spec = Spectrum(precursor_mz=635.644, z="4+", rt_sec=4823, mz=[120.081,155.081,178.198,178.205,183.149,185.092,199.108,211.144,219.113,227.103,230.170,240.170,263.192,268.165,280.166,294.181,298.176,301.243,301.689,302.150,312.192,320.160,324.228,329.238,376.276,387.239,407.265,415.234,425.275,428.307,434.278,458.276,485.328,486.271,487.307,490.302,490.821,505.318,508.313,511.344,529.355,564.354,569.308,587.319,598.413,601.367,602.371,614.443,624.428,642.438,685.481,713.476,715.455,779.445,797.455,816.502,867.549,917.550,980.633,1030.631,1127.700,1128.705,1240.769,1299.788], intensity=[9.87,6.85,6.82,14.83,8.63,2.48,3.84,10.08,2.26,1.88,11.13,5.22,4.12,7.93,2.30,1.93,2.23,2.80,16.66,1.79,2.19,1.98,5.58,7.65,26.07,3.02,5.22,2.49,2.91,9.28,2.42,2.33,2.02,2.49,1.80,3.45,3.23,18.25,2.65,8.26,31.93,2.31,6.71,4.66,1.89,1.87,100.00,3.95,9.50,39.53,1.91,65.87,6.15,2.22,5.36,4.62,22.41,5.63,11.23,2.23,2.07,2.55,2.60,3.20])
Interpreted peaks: 602.371: y3; 713.476: b5; 642.438: b4; 529.355: b3; 376.276: y1; 867.549: b7; 505.318: y2; 301.689: y3++; 980.633: b8; 230.170: intact tag; 211.144: int PL; 120.081: imm. F; 624.428: b4-H2O; 428.307: b2; 183.149: int PL-CO; 511.344: b3-H2O; 268.165: int PGL; 329.238: b1; 155.081: int PG; 715.455: y4; 917.550: y6; 324.228: int PLL; 587.319: int PGLFAT; 816.502: y5; 614.443: a4; 199.108: int TP; 1299.788: b11; 425.275: int TPLL; 301.243: a1; 1240.769: y9; 1128.705: b9 iso1; 415.234: int PGLF; 486.271: int PGLFA; 219.113: int FA; 1030.631: y7; 312.192: int TPL; 1127.700: b9; 320.160: int FAT; 294.181: int TPL-H2O; 685.481: a5; 227.103: int PE; 487.307: y2-H2O; 302.150: int FAT-H2O
Putative IDs:
- (+229.16)-VVTIAPGLFATPLLTTLPEK(+229.16) (99%)
Modifications: a TMT 6/10/11-plex tag on the N-terminus and a TMT 6/10/11-plex tag on K20
Chemical formula: C115[13C]8H205N23[15N]2O31
Share of listed intensity explained: 86%
Bonds covered: 16 of 19
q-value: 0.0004
From protein: 3-hydroxyacyl-CoA dehydrogenase type-2 (Hsd17b10, O08756)
Taxon: Mus musculus
Observed mass: 2538.547 Da

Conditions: The specimen is from Mus musculus. The sample: run type: fraction series; material: liver; genotype: Hlcs floxed; time: 24 h fasted; tmt mix: eGFP-injected control and iCre-injected Hlcs liver knockout; fraction: 23. The enzyme used for digestion was trypsin. Instrument: Orbitrap Fusion Lumos, HCD.